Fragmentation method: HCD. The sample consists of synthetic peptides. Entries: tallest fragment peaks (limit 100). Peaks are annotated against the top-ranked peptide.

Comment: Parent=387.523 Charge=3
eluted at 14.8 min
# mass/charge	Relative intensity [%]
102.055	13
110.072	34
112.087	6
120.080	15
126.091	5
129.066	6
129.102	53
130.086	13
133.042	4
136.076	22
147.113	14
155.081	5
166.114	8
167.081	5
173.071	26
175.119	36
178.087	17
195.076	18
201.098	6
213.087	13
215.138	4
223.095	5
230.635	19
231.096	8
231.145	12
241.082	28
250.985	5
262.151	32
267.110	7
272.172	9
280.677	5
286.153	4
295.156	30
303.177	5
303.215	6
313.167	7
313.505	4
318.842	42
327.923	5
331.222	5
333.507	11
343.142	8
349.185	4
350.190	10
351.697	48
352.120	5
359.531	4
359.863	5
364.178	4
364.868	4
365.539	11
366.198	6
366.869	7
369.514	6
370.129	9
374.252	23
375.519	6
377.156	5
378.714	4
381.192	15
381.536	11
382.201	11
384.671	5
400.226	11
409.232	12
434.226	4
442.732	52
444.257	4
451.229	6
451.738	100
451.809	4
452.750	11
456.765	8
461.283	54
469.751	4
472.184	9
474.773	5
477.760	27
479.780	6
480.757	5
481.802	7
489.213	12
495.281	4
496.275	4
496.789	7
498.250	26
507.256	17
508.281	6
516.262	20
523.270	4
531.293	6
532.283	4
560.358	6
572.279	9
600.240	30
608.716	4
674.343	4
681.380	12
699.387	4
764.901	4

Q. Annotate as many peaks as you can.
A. y1 +R 175.119 | y2 +R 331.222 | y2++ 166.114 | y3++ +E 230.635 | y4++ +E 295.156 | y5++ +L 351.697 | y7++ +EA 451.738 | y8++ +E 516.262 | y4-NH3 572.279 | y4-H2O++ 286.153 | y7-H2O++ 442.732 | y8-H2O++ 507.256 | b2-H2O 241.082 | b3-H2O 370.129 | a1 102.055 | a2 231.096 | imm(R-NH3) 112.087

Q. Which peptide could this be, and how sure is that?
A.
#1 EEEALEERR (99%)

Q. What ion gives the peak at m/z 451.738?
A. The peak at m/z 451.738 is y7++: the last 7 residues (EALEERR), charge 2+.